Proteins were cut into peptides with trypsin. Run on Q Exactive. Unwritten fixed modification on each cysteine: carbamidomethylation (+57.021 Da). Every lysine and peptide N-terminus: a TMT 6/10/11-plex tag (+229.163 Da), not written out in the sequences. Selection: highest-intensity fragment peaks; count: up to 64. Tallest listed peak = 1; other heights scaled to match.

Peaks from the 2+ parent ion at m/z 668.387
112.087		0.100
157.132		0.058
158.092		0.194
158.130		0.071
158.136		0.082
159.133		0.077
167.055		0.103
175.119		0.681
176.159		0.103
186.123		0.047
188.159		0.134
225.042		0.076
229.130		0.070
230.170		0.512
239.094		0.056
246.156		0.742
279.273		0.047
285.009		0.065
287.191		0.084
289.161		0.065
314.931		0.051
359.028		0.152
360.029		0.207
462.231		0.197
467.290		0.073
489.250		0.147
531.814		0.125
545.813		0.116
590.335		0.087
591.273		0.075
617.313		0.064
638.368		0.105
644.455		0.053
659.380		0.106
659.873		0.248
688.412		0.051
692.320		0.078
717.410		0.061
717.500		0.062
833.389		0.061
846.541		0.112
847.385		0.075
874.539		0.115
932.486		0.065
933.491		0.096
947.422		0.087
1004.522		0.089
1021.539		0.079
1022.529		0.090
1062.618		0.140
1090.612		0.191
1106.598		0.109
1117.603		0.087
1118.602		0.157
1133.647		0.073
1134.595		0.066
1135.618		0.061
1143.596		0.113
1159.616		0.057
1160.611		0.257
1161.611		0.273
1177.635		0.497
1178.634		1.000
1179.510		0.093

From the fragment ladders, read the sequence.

The 2+ precursor ion, m/z 668.387, has neutral mass 1334.759 Da.

y ladder, read from the C-terminal end, beginning with water plus a proton (19.018):
y1 175.119: +156.101 = R
y2 246.156: +71.037 = A
y4 462.231: +216.075 = a gap (could be D + T, or E + S, in either order)
y5 591.273: +129.042 = E
y6 692.320: +101.047 = T
Subtracting the last y ion from MH+: 643.45 = a gap (could be G + K(+229.16), after taking off the terminal +229.16, in either order)

b-ion series, N-terminus onward, starting at 1.007 (a proton):
b1 287.191: +286.184 = G with the terminal +229.16
b2 644.455: +357.264 = K(+229.16)
b4 874.539: +230.084 = a gap (could be E + T, in either order)
b6 1090.612: +216.073 = a gap (could be D + T, or E + S, in either order)
From the end of the b ladder to the whole peptide (MH+, less water): 227.14 = a gap (could be A + R, or L/I + N, or Q + V, in either order)

The steps fix GKTE[216.073]AR, where a mass stands for residues that they leave open.

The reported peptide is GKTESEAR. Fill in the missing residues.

SE weighs 216.075, for the gap of 216.073.
Its calculated mass is 1334.756 Da, and the precursor gives 1334.759.

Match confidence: 0.98
Assignments: 175.119 (y(1)), 246.156 (y(2)), 462.231 (y(4)), 591.273 (y(5)), 692.320 (y(6)), 287.191 (b(1)), 644.455 (b(2)), 874.539 (b(4)), 1090.612 (b(6)), 545.813 (b(6)++), 158.092 (y(1)-NH3), 229.130 (y(2)-NH3), 717.500 (a(3)), 846.541 (a(4)), 1062.618 (a(6)), 659.380 (prec-H2O++), 659.873 (prec-NH3++), 112.087 (immonium R-NH3), 230.170 (intact tag)